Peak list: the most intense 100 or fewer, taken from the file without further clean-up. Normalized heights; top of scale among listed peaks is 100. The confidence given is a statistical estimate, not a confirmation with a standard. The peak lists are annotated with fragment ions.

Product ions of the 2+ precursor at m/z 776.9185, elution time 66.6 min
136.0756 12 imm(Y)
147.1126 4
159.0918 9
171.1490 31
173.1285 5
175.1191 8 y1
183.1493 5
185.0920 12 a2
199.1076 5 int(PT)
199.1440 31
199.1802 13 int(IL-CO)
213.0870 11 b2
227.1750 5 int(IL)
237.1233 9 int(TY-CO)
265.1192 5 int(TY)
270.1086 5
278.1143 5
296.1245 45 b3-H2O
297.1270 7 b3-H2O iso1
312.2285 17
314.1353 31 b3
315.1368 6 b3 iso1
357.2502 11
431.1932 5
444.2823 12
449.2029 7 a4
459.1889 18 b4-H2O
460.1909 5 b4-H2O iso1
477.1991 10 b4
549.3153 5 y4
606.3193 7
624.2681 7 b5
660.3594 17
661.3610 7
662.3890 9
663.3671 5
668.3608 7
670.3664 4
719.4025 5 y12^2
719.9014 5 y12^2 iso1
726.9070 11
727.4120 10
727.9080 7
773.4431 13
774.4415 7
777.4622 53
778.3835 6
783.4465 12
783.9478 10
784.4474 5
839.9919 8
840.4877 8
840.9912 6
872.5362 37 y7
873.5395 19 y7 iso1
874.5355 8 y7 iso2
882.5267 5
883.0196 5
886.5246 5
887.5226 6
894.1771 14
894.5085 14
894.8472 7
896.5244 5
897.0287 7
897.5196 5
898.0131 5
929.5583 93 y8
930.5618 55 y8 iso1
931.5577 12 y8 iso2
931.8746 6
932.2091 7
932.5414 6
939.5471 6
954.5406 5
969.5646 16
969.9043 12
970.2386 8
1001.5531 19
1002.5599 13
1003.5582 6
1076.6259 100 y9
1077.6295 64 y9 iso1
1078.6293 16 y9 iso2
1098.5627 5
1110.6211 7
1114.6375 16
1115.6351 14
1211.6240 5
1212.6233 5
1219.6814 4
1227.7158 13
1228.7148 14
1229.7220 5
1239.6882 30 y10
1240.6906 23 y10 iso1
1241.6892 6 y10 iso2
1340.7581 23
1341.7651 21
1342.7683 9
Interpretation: DPTYFGPILNFLR, 0.90
PTMs: none; Theoretical neutral mass: 1551.8086 Da; Error: +8.9 ppm; Bond coverage: 8 of 12; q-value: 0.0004; From protein: BTB/POZ domain-containing protein KCTD17 (KCTD17, Q8N5Z5)

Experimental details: Sample from Homo sapiens. Recorded for this sample: strain: HEK-293T; material: cells; genotype: Flag empty vector; treatment: anti-Flag immunoprecipitation; time: 48 h after transfection; extract: Flag M2-agarose pull-down, SDS-PAGE. Proteins were proteolysed with trypsin. The fragmentation method was HCD, and the measurements were made on Orbitrap Fusion Lumos.